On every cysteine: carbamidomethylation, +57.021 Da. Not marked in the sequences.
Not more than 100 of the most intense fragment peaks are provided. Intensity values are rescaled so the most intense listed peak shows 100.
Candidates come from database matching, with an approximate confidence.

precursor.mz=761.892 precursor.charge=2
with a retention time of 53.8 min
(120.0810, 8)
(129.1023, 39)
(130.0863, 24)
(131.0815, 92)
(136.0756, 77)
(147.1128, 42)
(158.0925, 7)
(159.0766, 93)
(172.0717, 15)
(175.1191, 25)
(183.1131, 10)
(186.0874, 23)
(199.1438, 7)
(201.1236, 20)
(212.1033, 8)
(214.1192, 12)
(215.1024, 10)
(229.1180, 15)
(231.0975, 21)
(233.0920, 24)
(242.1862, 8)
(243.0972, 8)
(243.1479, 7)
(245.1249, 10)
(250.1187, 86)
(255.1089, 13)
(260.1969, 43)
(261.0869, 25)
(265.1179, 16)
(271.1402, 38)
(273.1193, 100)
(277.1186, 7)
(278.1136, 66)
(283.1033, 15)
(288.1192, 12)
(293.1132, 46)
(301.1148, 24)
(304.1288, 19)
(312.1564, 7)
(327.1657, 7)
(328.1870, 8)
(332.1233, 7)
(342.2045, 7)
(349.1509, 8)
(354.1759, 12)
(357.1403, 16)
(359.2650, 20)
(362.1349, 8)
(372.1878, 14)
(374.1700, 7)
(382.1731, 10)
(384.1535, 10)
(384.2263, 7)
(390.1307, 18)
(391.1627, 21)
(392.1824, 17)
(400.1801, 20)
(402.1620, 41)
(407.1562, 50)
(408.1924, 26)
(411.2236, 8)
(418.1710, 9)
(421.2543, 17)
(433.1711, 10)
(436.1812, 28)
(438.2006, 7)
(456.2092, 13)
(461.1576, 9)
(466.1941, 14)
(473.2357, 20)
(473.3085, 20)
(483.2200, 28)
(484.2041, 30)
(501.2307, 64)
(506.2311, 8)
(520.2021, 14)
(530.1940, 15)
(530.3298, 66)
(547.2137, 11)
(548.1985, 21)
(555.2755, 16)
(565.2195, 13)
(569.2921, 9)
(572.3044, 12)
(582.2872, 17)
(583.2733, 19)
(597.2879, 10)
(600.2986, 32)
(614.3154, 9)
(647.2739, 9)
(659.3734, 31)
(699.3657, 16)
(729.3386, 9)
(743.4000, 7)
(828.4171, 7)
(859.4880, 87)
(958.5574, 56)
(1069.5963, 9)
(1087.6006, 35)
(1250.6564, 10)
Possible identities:
1. SANYEVVTEGNVIK | near certain, 99%
Neutral mass: 1521.769 Da
Fragment matches: 273.1193 [b3], 159.0766 [b2], 131.0815 [a2], 859.4880 [y8], 250.1187 [internal-NY-CO], 136.0756 [immonium Y], 530.3298 [y5], 278.1136 [internal-NY], 958.5574 [y9], 407.1562 [internal-NYE], 293.1132 [internal-YE], 260.1969 [y2], 147.1128 [y1], 402.1620 [internal-TEGN], 129.1023 [y1-H2O], 271.1402 [internal-GNV], 1087.6006 [y10], 659.3734 [y6], 436.1812 [b4], 301.1148 [internal-EGN], 130.0863 [y1-NH3], 186.0874 [internal-AN], 548.1985 [b5-NH3], 231.0975 [internal-TE], 473.3085 [y4], 400.1801 [internal-EGNV], 359.2650 [y3], 201.1236 [internal-VT], 392.1824 [internal-YEV], 265.1179 [internal-YE-CO], 283.1033 [internal-EGN-H2O], 172.0717 [internal-GN], 229.1180 [internal-EV], 565.2195 [b5], 255.1089 [b3-H2O], 214.1192 [internal-NV], 288.1192 [internal-TEG], 547.2137 [b5-H2O], 245.1249 [a3], 183.1131 [internal-VT-H2O], 1250.6564 [y11], 1069.5963 [y10-H2O], 418.1710 [b4-H2O], 349.1509 [internal-ANY], 328.1870 [internal-EVV], 242.1862 [y2-H2O], 384.2263 [internal-GNVI], 374.1700 [internal-YEV-H2O], 199.1438 [internal-VV], 158.0925 [internal-AN-CO], 743.4000 [y7-NH3]

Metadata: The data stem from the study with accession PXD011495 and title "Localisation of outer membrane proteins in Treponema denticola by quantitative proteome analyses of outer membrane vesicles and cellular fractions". Sample source (organism): Treponema denticola ATCC 35405. Sample details: strain: ATCC 35405. Protease used: trypsin. Instrument used: Q Exactive.